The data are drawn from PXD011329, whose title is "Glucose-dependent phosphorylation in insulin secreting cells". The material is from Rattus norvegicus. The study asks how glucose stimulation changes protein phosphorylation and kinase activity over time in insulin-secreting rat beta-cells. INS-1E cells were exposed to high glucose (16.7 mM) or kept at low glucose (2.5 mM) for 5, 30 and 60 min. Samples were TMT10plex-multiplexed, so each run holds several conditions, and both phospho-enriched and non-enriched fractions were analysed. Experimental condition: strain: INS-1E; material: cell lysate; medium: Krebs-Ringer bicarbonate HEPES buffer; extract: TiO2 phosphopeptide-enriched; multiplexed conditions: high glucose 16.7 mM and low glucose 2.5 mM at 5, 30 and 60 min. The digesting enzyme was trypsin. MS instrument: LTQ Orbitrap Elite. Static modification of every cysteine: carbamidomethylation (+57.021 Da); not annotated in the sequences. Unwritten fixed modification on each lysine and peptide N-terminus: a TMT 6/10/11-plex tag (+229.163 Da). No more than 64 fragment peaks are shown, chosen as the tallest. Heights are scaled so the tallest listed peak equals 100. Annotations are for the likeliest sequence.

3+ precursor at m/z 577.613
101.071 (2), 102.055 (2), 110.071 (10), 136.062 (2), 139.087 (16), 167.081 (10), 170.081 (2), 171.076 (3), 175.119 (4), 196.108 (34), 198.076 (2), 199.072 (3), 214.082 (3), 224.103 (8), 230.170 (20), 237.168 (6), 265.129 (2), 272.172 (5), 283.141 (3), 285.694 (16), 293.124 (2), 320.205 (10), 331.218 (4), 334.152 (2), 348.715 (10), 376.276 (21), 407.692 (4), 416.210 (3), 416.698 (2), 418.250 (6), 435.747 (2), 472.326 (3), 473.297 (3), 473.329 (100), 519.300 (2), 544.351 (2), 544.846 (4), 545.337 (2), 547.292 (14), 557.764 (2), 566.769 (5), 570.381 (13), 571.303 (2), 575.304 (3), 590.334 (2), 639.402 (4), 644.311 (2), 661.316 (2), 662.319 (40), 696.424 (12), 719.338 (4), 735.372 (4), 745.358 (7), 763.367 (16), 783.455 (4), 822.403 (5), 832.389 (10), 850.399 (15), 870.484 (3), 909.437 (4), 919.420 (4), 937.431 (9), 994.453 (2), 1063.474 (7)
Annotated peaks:
ion	m/z
y1 +K	376.276
y2 +P	473.329
y2++	237.168
y3 +P	570.381
y3++	285.694
b1 +T	331.218
b2 +S	418.250
b3 +E	547.292
b4 +D	662.319
b5 +T	763.367
b6 +S	850.399
b7 +S	937.431
b8 +G	994.453
y4-H3PO4	639.402
y4-H3PO4++	320.205
y5-H3PO4	696.424
y5-H3PO4++	348.715
y6-H3PO4	783.455
y7-H3PO4	870.484
y7-H3PO4++	435.747
b4-H2O	644.311
b5-H2O	745.358
b6-H2O	832.389
b7-H2O	919.420
b9-H3PO4	1063.474
a3	519.300
a5	735.372
a6	822.403
a7	909.437
imm(E)	102.055
tag ion	230.170
Possible identities:
  TSEDTSSGS(ph)PPK - 99%
Mods: phosphorylation on S9 | Backbone bonds with an ion: 11 of 11 | Protein: Apoptosis inhibitor 5 (Api5, B1WC49) | Precursor neutral mass: 1729.817 Da